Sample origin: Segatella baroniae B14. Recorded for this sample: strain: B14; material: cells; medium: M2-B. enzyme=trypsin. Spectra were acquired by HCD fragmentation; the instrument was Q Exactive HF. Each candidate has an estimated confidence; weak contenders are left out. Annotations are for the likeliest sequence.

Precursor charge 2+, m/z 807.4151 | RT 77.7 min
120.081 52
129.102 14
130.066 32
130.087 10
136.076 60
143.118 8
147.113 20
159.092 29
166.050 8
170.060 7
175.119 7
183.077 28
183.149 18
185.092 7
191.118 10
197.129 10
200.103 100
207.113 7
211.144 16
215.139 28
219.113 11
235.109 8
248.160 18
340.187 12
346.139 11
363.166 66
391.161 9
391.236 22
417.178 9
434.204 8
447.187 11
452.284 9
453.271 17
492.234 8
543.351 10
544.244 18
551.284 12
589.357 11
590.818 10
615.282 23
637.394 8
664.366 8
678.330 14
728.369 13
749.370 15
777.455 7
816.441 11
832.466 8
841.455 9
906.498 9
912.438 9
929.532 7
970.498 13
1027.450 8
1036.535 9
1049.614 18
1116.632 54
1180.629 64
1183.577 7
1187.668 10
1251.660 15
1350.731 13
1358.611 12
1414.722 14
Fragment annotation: y1-18 (129.102) | y1-17 (130.087) | imm Y (136.076) | y1 (147.113) | b2-17 (183.077) | int(PI-28) (183.149) | b2 (200.103) | int(YA-28) (207.113) | int(PI) (211.144) | int(YA) (235.109) | int(PIE) (340.187) | b3-17 (346.139) | b3 (363.166) | b4-17 (417.178) | b4 (434.204) | int(PIEL) (453.271) | y4 (544.244) | y5-64 (551.284) | y10^2+ (590.818) | y5 (615.282) | int(PIELIA) (637.394) | y6-64 (664.366) | y6 (728.369) | y7-64 (777.455) | y7 (841.455) | y8-64 (906.498) | y8 (970.498) | y10-64 (1116.632) | y10 (1180.629) | y11-64 (1187.668) | y11 (1251.660) | y12-64 (1350.731) | y12 (1414.722)
Sequences that fit:
  AQYAPIELIASYM(+15.99)K [very strong]
Modifications: oxidation on M13
Formula: C74H116N16O22S
Theoretical neutral mass: 1612.8171 Da
Mass error: -0.9 ppm
Backbone bonds with an ion: 9 of 13
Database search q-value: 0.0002
Protein: Putative immunoreactive 43 kDa antigen PG32 (PBR_2501, D8DZE1)
Organism: Segatella baroniae